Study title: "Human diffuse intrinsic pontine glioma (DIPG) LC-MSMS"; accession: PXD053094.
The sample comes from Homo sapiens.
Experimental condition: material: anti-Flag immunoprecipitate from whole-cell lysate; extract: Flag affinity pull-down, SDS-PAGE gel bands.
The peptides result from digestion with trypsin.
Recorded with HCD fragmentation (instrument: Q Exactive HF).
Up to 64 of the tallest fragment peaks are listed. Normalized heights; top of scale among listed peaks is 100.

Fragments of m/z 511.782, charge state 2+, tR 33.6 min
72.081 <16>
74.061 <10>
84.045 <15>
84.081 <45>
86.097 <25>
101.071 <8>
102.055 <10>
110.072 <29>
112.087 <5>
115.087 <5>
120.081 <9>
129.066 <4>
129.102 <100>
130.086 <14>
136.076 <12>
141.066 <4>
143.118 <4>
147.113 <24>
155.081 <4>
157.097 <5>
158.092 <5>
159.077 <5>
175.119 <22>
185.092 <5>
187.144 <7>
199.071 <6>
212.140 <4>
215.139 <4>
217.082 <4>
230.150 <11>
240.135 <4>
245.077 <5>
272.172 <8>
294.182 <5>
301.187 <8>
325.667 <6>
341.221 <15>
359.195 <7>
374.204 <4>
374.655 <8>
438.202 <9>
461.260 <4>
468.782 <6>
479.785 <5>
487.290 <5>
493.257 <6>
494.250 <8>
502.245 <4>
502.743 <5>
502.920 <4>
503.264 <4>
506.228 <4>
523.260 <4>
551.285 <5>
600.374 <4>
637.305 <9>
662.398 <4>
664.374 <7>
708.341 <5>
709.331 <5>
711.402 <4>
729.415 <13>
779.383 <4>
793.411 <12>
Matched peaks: [(147.113, "y1+"), (438.202, "y4+"), (551.285, "y5+"), (664.374, "y6+"), (793.411, "y7+"), (461.260, "y8++"), (230.150, "b2+"), (359.195, "b3+"), (729.415, "b7+"), (129.102, "y1-H2O+"), (130.086, "y1-NH3+"), (374.204, "y4-CH4SO+"), (487.290, "y5-CH4SO+"), (600.374, "y6-CH4SO+"), (212.140, "b2-H2O+"), (711.402, "b7-H2O+"), (74.061, "a1+"), (479.785, "precursor-CH4SO++"), (503.264, "precursor-NH3++"), (84.045, "immonium E-H2O"), (84.081, "immonium K-NH3"), (86.097, "immonium L/I"), (102.055, "immonium E")]
Top candidate: TKELIGSM[Oxidation]K, confident
Mods: oxidation on M8
Formula: C43H79N11O15S
Calculated mass: 1021.5478 Da
Matched intensity: 54%
Bonds covered: 7 of 8
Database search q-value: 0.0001
Source protein: U3 small nucleolar RNA-associated protein 18 homolog (UTP18, Q9Y5J1)
Residues: 372-380
Stretches of unproven order: G6-S7